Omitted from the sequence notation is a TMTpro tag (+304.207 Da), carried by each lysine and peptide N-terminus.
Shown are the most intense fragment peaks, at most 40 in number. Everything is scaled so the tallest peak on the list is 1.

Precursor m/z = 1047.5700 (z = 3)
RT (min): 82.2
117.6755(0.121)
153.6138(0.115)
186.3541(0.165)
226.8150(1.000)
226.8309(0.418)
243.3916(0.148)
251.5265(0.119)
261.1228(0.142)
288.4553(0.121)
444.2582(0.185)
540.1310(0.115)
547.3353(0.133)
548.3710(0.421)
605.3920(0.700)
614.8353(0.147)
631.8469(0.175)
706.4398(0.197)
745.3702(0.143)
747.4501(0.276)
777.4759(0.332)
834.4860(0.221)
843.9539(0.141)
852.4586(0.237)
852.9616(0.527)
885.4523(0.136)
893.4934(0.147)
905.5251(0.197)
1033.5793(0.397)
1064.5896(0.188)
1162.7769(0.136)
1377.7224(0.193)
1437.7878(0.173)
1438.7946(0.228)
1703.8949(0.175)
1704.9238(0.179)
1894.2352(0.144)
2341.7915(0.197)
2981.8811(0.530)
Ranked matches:
#1 IELSSAQQTDVNLPYITADATGPK - near certain
Modifications: only the fixed ones; Calculated mass: 3139.6898 Da; Error: -0.5 ppm; Share of listed intensity explained: 41%; Cleavages seen: 12 of 23; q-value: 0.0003; Precursor neutral mass: 3139.688 Da
Marked peaks:
117.6755(0.121) unknown
153.6138(0.115) unknown
186.3541(0.165) unknown
226.8150(1.000) unknown
226.8309(0.418) unknown
243.3916(0.148) unknown
251.5265(0.119) unknown
261.1228(0.142) unknown
288.4553(0.121) unknown
444.2582(0.185) unknown
540.1310(0.115) unknown
547.3353(0.133) b2
548.3710(0.421) y2
605.3920(0.700) y3
614.8353(0.147) unknown
631.8469(0.175) unknown
706.4398(0.197) y4
745.3702(0.143) unknown
747.4501(0.276) b4
777.4759(0.332) y5
834.4860(0.221) b5
843.9539(0.141) unknown
852.4586(0.237) unknown
852.9616(0.527) unknown
885.4523(0.136) unknown
893.4934(0.147) unknown
905.5251(0.197) b6
1033.5793(0.397) b7
1064.5896(0.188) y8
1162.7769(0.136) unknown
1377.7224(0.193) b10
1437.7878(0.173) y11
1438.7946(0.228) y11 iso1
1703.8949(0.175) b13
1704.9238(0.179) unknown
1894.2352(0.144) unknown
2341.7915(0.197) unknown
2981.8811(0.530) unknown

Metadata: Digestion protease: trypsin. Tandem mass spectra were obtained on Orbitrap Fusion Lumos.